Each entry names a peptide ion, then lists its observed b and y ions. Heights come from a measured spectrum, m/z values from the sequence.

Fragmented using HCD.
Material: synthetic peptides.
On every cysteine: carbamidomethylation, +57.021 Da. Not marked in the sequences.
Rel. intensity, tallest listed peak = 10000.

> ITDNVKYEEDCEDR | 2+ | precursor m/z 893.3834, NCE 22
175.119	3826 <y1>,
290.146	1393 <y2>,
444.209	1356 <b4>,
543.277	6577 <b5>,
579.219	6450 <y4>,
622.248	1029 <y9^2>,
671.372	2200 <b6>,
694.246	3323 <y5>,
728.804	5332 <y11^2>,
786.318	4998 <y12^2>,
823.289	2377 <y6>,
834.436	3240 <b7>,
836.841	4993 <y13^2>,
952.331	4067 <y7>,
963.478	900 <b8>,
1115.395	10000 <y8>,
1207.548	4424 <b10>,
1243.490	7930 <y9>,
1611.648	2612 <b13>

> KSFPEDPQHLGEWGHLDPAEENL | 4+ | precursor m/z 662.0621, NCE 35
132.102	6871 <y1>,
216.134	1064 <b2>,
246.145	1804 <y2>,
295.153	857 <b5^2>,
363.203	1588 <b3>,
533.751	2811 <b9^2>,
582.606	1148 <b15^3>,
590.293	1513 <b10^2>,
618.804	626 <b11^2>,
658.643	10000 <b17^3>,
683.325	590 <b12^2>,
686.317	678 <y18^3>,
690.994	2251 <b18^3>,
704.325	6809 <b6>,
705.320	2322 <y12^2>,
714.673	919 <b19^3>,
804.876	1558 <b14^2>,
873.405	2129 <b15^2>,
929.436	2579 <b8>,
929.947	987 <b16^2>,
987.461	4461 <b17^2>,
1071.506	671 <b19^2>

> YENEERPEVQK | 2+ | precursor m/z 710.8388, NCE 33
147.113	10000 <y1>,
275.171	3604 <y2>,
293.113	7979 <b2>,
374.240	2253 <y3>,
407.156	1212 <b3>,
503.282	1122 <y4>,
524.223	1223 <b8^2>,
564.786	6792 <y9^2>,
573.757	1549 <b9^2>,
600.335	2412 <y5>,
629.307	5029 <y10^2>,
637.786	1149 <b10^2>,
665.241	564 <b5>,
756.436	2480 <y6>,
821.342	3328 <b6>,
885.479	4138 <y7>,
1014.521	2585 <y8>,
1047.438	9365 <b8>,
1128.564	9341 <y9>,
1146.506	7891 <b9>,
1257.607	2428 <y10>,
1274.565	6216 <b10>

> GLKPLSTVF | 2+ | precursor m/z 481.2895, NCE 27
166.086	10000 <y1>,
171.113	303 <b2>,
255.176	56 <b5^2>,
265.155	1337 <y2>,
299.208	177 <b3>,
349.216	99 <b7^2>,
453.234	164 <y4>,
509.345	688 <b5>,
596.377	612 <b6>,
663.371	540 <y6>,
697.424	6816 <b7>,
791.466	940 <y7>,
796.493	5000 <b8>

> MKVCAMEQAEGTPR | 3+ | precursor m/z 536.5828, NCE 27
136.589	115 <y2^2>,
175.119	587 <y1>,
260.143	1118 <b2>,
272.172	1973 <y2>,
280.145	175 <y5^2>,
295.643	215 <b5^2>,
315.664	500 <y6^2>,
359.211	527 <b3>,
361.163	346 <b6^2>,
373.219	715 <y3>,
379.693	358 <y7^2>,
425.685	1378 <b7^2>,
430.241	8740 <y4>,
444.215	257 <y8^2>,
489.714	1892 <b8^2>,
509.735	136 <y9^2>,
519.242	1096 <b4>,
525.232	1153 <b9^2>,
559.283	10000 <y5>,
589.754	201 <b10^2>,
590.279	2113 <b5>,
618.265	425 <b11^2>,
630.321	8804 <y6>,
674.803	396 <y12^2>,
721.319	2529 <b6>,
738.850	432 <y13^2>,
758.379	1951 <y7>,
850.362	2520 <b7>,
887.422	993 <y8>,
978.421	1399 <b8>,
1018.462	167 <y9>,
1049.458	851 <b9>

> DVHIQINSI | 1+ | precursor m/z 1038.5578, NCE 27
352.162	10000 <b3>,
465.246	7319 <b4>,
593.304	6372 <b5>,
706.388	3652 <b6>,
820.431	4443 <b7>,
824.462	4490 <y7>,
907.463	3289 <b8>

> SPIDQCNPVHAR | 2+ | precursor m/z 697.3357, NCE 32
175.119	1635 <y1>,
185.092	3931 <b2>,
246.156	2341 <y2>,
298.176	1154 <b3>,
383.215	3044 <y3>,
413.203	2185 <b4>,
491.238	409 <y8^2>,
541.262	493 <b5>,
548.751	1299 <y9^2>,
579.336	5366 <y5>,
605.293	1036 <y10^2>,
653.820	3115 <y11^2>,
693.379	2803 <y6>,
815.335	413 <b7>,
853.410	4446 <y7>,
981.468	4187 <y8>,
1096.495	10000 <y9>,
1148.515	609 <b10>,
1209.579	2578 <y10>,
1219.552	502 <b11>

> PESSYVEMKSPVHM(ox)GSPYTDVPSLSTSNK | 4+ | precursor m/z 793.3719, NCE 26
147.113	138 <y1>,
227.103	883 <b2>,
261.156	115 <y2>,
314.135	283 <b3>,
348.188	204 <y3>,
401.167	118 <b4>,
417.222	8569 <y8^2>,
449.235	355 <y4>,
466.756	363 <y9^2>,
536.267	1031 <y5>,
540.246	157 <b14^3>,
564.230	350 <b5>,
569.758	163 <b10^2>,
588.264	693 <b16^3>,
620.615	61 <b17^3>,
649.352	729 <y6>,
663.298	394 <b6>,
674.969	468 <b18^3>,
704.851	274 <y13^2>,
708.652	300 <b19^3>,
736.384	1422 <y7>,
746.994	5439 <b20^3>,
780.017	626 <b21^3>,
792.341	458 <b7>,
793.716	1871 <y22^3>,
833.436	10000 <y8>,
838.376	140 <b15^2>,
841.379	78 <b23^3>,
850.396	90 <y16^2>,
881.892	606 <b16^2>,
923.382	244 <b8>,
932.505	319 <y9>,
982.128	86 <y27^3>,
1011.950	387 <b18^2>,
1047.532	493 <y10>,
1051.476	181 <b9>,
1062.474	194 <b19^2>,
1119.988	3301 <b20^2>,
1138.509	374 <b10>,
1148.579	284 <y11>,
1169.522	1300 <b21^2>,
1408.695	173 <y13>

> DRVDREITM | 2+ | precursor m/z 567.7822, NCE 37
150.058	2991 <y1>,
251.106	3716 <y2>,
272.135	1191 <b2>,
321.670	1320 <b5^2>,
364.190	193 <y3>,
371.204	859 <b3>,
386.191	2954 <b6^2>,
442.733	946 <b7^2>,
486.231	2766 <b4>,
493.257	1357 <b8^2>,
510.269	10000 <y8^2>,
642.332	122 <b5>,
649.334	2375 <y5>,
764.361	1172 <y6>,
863.429	2715 <y7>